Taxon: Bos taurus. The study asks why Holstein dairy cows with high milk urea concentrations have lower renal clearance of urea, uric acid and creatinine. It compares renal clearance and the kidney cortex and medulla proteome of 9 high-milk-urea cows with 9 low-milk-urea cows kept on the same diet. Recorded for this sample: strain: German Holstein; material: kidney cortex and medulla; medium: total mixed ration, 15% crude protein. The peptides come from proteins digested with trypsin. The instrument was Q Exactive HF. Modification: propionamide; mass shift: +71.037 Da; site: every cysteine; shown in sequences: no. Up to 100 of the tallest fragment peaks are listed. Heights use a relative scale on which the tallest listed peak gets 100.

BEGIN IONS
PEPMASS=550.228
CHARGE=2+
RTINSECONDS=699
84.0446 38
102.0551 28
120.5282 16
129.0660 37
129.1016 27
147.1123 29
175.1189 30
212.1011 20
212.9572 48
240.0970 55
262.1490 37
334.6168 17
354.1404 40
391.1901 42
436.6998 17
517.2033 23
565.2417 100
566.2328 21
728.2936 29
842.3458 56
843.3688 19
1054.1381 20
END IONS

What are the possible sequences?
#1 EQNYCESR 0.99

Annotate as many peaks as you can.
- 565.2417: y4
- 842.3458: y6
- 240.0970: b2-H2O
- 391.1901: y3
- 354.1404: b3-H2O
- 84.0446: imm E-H2O
- 262.1490: y2
- 175.1189: y1
- 728.2936: y5
- 102.0551: a1
- 517.2033: b4-H2O

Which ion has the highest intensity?
m/z 565.2417 = y4; the last 4 residues (CESR), charge 1+.

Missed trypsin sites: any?
Zero missed sites.

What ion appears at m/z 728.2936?
You are looking at y5 at m/z 728.2936, which corresponds to the last 5 residues (YCESR), charge 1+.

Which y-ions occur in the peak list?
y1, y2, y3, y4, y5 and y6.